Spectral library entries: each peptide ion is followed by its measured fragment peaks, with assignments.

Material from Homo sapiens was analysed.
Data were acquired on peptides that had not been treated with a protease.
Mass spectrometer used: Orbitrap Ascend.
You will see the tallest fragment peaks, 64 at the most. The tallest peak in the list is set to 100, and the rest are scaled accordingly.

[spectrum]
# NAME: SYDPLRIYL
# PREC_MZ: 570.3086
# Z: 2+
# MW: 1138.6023
m/z|Abundance|label
120.081|68.2|
136.076|42.7|imm. Y
155.082|9.2|
166.086|58.4|
171.076|9.8|
173.092|32.3|
173.129|10.8|
188.071|6.2|
189.087|21.8|
201.087|15.5|
201.124|11.2|
207.113|46.9|
213.087|30.5|
217.082|46.6|
219.149|5.8|
223.108|72.5|a2
235.108|28.7|
237.124|5.4|
246.076|9.5|
251.103|6.3|b2
255.207|5.2|
263.103|17.4|
281.113|78.3|
285.135|7.0|
298.140|17.0|
316.150|10.3|
332.160|7.2|
348.193|7.9|
360.156|73.7|
366.130|6.3|b3
377.183|9.7|
382.161|22.1|
387.749|6.7|y6 2+
399.134|6.4|
401.161|13.5|
431.228|34.4|
459.224|69.9|
463.219|6.7|
471.189|5.6|
481.229|22.6|
530.299|9.0|
532.240|5.6|
542.264|8.0|
548.230|10.4|
558.293|28.1|
560.232|22.1|
580.298|5.2|
631.307|8.4|
641.331|8.8|
659.301|44.9|
661.316|8.3|
677.436|5.2|y5
732.367|5.5|b6
756.359|9.8|
758.366|12.8|
774.359|13.0|
774.488|100.0|y6
792.354|23.0|
807.435|9.9|
845.456|9.3|b7
889.516|48.3|y7
905.434|17.3|
1008.521|6.1|b8
1059.500|11.6|
Probability: 99%

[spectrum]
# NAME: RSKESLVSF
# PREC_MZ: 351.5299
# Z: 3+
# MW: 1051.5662
m/z|Abundance|label
110.071|13.7|
120.081|100.0|imm. F
129.102|4.4|
136.076|6.5|
140.143|1.6|
155.118|2.0|
158.137|2.3|
165.055|1.7|
166.086|32.6|y1
173.129|6.7|
182.081|1.5|
185.165|1.9|
189.102|2.9|
207.113|4.0|
235.107|2.3|y2-H2O
242.137|2.1|b4-H2O 2+
244.140|1.5|b2
253.118|8.0|y2
261.167|1.9|
285.135|2.1|
303.145|1.8|
313.259|4.3|
333.132|3.6|
365.198|2.7|
372.237|3.4|b3
378.230|1.9|
398.714|2.4|
427.267|2.2|
435.246|2.0|b8-H2O 2+
473.282|2.1|a4
475.246|1.9|
501.277|7.0|b4
570.299|10.5|b5-H2O
588.310|12.6|b5
600.347|1.4|
605.336|3.1|
606.312|1.6|
614.354|3.9|
639.319|7.7|
642.355|7.2|
647.351|1.5|
655.388|11.2|
657.330|9.7|
659.371|2.5|
673.399|40.4|a6
675.342|7.9|
683.383|5.6|b6-H2O
687.378|2.9|
701.394|10.5|b6
705.409|4.3|
727.447|6.5|
729.390|1.7|
742.422|10.9|
743.414|2.7|
754.457|8.3|
760.431|30.7|
770.416|15.3|
772.467|34.2|
788.427|18.0|
812.429|15.3|
840.423|7.4|
841.488|1.8|
842.561|2.3|
859.501|5.2|
Probability: 99%

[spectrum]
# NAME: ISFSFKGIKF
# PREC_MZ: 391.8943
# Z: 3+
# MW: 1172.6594
m/z|Abundance|label
114.091|1.7|
120.081|14.6|imm. F
129.102|7.0|
147.065|1.0|
149.023|100.0|
163.112|1.3|
166.087|3.5|y1
167.034|4.0|
173.129|1.1|a2
207.113|19.0|
235.108|2.2|
251.092|2.0|
271.144|1.6|
276.171|1.2|y2-H2O
294.182|1.9|y2
357.134|1.1|
374.167|1.9|
375.144|2.1|
420.223|1.2|internal SFKG
464.286|1.7|y4
533.309|4.3|
574.370|1.0|
592.382|2.0|y5
654.324|1.4|
661.401|3.0|
739.447|1.5|y6
767.408|2.1|b7
783.572|1.4|
826.483|10.2|y7
973.552|2.3|y8
1060.579|3.6|y9
Probability: 99%

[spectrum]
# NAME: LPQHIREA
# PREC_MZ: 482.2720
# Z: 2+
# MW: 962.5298
m/z|Abundance|label
110.071|3.1|imm. H
115.087|1.2|
120.081|2.3|
129.102|2.8|
136.076|2.3|
159.092|1.2|
177.087|3.5|
183.149|2.9|a2
187.108|6.5|
188.071|2.9|
201.087|1.6|y2-H2O
211.145|2.3|b2
226.119|6.8|internal PQ
249.099|1.3|
251.151|1.1|internal HI
253.119|1.3|
284.160|3.3|
321.193|1.4|b3-H2O
363.178|1.7|internal PQH
375.199|4.3|y3
381.207|1.4|
395.240|1.8|
438.251|1.0|
448.267|1.2|a4
472.756|1.4|
476.264|1.3|b4
488.283|9.0|y4
554.304|1.1|
625.342|35.8|y5
679.379|1.6|
735.389|14.0|y6-H2O
736.374|6.5|y6-NH3
753.401|28.3|y6
758.426|1.1|
761.361|1.3|
763.383|6.2|
776.438|3.2|
779.417|2.5|
790.433|1.0|
815.416|8.0|
832.439|4.9|y7-H2O
850.454|100.0|y7
892.499|2.1|
945.531|5.2|
963.539|68.7|precursor
Probability: 99%